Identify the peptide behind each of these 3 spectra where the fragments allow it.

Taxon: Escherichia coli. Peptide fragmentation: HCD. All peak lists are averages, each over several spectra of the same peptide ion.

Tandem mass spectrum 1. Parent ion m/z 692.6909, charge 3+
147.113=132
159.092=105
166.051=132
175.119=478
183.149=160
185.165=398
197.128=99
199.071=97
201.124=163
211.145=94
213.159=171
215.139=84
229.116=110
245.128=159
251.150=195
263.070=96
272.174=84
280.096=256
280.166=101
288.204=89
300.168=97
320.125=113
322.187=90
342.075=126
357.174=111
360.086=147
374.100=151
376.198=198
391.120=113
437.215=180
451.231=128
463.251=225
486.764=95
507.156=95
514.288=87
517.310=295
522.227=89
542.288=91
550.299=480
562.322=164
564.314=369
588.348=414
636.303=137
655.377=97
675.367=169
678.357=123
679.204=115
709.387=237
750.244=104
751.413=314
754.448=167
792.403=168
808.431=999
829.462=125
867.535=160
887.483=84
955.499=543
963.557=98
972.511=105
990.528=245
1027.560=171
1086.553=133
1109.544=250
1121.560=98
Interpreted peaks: y1 = 175.119, internal VP = 197.128, internal EV-CO = 201.124, internal L[Methyl]S = 215.139, internal EV = 229.116, b2 = 251.150, y2 = 288.204, b3 = 322.187, internal HAEV = 437.215, b4 = 451.231, b9-H2O^2+ = 486.764, y4 = 517.310, b5 = 550.299, y5 = 588.348, y6 = 751.413, y7 = 808.431, y8 = 955.499, b9-H2O = 972.511, b9 = 990.528, y9 = 1086.553, b10 = 1121.560
Putative peptide: IHAEVPL[Methyl]SEMFGYATQLR
Estimated confidence: 0.99

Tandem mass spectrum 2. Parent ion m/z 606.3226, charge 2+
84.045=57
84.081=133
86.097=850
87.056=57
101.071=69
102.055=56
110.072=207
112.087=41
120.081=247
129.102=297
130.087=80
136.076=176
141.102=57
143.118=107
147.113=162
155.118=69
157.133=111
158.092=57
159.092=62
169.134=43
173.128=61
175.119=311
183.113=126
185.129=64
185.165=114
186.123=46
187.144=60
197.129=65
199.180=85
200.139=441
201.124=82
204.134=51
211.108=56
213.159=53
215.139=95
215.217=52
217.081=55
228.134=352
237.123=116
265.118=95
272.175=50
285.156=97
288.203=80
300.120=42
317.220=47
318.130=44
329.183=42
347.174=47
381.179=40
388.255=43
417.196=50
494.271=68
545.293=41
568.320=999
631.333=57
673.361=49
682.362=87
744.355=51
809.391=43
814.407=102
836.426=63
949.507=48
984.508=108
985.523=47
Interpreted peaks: imm. K-NH3 = 84.081, imm. L/I = 86.097, a1 = 87.056, imm. H = 110.072, y1-H2O = 129.102, y1-NH3 = 130.087, y1 = 147.113, y2-H2O = 186.123, a2 = 200.139, y2 = 204.134, b2-NH3 = 211.108, b2 = 228.134, b3 = 285.156, internal GISA = 329.183, y8 = 814.407, y10 = 984.508, y10 isotope = 985.523
Putative peptide: NIGISAHID[Oxidation]AGK
Estimated confidence: 0.98

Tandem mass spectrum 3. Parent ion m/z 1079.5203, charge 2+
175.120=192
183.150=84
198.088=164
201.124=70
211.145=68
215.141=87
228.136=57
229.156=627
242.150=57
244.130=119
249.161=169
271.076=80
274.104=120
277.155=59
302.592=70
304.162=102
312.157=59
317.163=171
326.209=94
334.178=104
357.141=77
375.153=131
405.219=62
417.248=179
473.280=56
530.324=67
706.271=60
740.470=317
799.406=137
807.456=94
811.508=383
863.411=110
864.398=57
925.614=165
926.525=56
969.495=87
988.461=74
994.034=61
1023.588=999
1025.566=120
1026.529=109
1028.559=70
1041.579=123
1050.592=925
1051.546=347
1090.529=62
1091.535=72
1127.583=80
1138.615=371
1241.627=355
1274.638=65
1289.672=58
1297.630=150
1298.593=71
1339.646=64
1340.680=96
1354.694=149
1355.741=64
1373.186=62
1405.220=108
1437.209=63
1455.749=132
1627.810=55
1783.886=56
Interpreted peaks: y1 = 175.120, a2 = 244.130, internal GDT = 274.104, y2 = 304.162, y3 = 417.248, y6 = 740.470, y7 = 811.508, y8 = 926.525, y9 = 1023.588, y10 = 1138.615, y11 = 1241.627, y13 = 1455.749, y15 = 1627.810
Putative peptide: D[Carbamidomethyl]VTT[Carbamidomethyl]GDTLCDPDAPIILER
Estimated confidence: 0.50
Could also be: DVTT[Carbamidomethyl]GD[Carbamidomethyl]TLCDPDAPIILER (0.45); [Carbamidomethyl]-DVTT[Carbamidomethyl]GDTLCDPDAPIILER (0.05)
The fragments leave the site open.